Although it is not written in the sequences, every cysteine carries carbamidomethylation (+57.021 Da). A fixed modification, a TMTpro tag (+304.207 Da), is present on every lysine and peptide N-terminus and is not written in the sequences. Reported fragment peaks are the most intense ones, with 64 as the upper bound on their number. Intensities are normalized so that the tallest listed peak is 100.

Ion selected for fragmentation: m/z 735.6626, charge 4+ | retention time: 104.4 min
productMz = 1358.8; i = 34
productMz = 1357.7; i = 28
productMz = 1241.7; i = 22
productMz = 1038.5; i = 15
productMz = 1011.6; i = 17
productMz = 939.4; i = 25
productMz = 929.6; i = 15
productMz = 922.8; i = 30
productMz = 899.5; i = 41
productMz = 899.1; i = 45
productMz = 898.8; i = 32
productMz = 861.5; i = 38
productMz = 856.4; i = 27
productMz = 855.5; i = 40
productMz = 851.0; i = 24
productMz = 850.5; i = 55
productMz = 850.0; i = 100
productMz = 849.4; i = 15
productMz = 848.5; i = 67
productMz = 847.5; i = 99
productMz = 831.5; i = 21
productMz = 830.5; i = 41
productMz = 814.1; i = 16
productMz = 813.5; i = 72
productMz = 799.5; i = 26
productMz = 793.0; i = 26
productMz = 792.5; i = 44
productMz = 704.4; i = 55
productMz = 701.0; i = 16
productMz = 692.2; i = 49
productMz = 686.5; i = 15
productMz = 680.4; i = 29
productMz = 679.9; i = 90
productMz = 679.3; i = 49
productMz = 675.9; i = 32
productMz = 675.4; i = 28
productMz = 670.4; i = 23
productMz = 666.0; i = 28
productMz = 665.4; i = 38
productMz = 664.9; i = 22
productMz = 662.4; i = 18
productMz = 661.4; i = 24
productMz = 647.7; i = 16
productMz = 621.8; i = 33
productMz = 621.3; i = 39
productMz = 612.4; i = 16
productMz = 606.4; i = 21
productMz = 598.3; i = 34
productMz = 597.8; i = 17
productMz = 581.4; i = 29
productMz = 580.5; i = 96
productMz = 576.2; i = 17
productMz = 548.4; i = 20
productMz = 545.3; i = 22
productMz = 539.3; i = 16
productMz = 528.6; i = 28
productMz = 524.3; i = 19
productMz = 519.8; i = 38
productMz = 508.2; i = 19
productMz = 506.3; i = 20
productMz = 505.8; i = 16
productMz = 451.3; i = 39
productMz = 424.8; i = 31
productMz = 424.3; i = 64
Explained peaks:
| m/z | ion |
|---|---|
| 545.3 | y4 |
| 830.5 | y6 |
| 929.6 | y7 |
| 1241.7 | y11 |
| 621.3 | y11 2+ |
| 679.3 | y12 2+ |
| 855.5 | y20 3+ |
| 539.3 | b2 |
| 939.4 | b6 |
| 1038.5 | b7 |
| 792.5 | b9 2+ |
| 850.0 | b10 2+ |
| 898.8 | b11 2+ |
| 831.5 | y6 isotope |
Candidate: AYLGDDVLKDPGSAVVWWLAR, probability 99%
Mods: only the fixed ones
Calculated mass: 2938.6202 Da
Precursor mass error: +0.4 ppm
Matched intensity: 22%
Bonds covered: 10 of 20
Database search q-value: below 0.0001
Protein: Uncharacterized protein (KY5_1258, A0A291Q452)
Location: 207-227
Taxon: Streptomyces formicae
Measured neutral mass: 2938.621 Da

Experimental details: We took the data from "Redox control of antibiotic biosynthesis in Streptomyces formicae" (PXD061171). Taxonomy: Streptomyces formicae. Recorded for this sample: material: whole-cell biomass; medium: SFM agar; time: 5 days growth. Enzyme: trypsin. The instrument in this experiment was Orbitrap Eclipse; ions were fragmented by CID. Expect fragment mass errors of up to 0.5 m/z.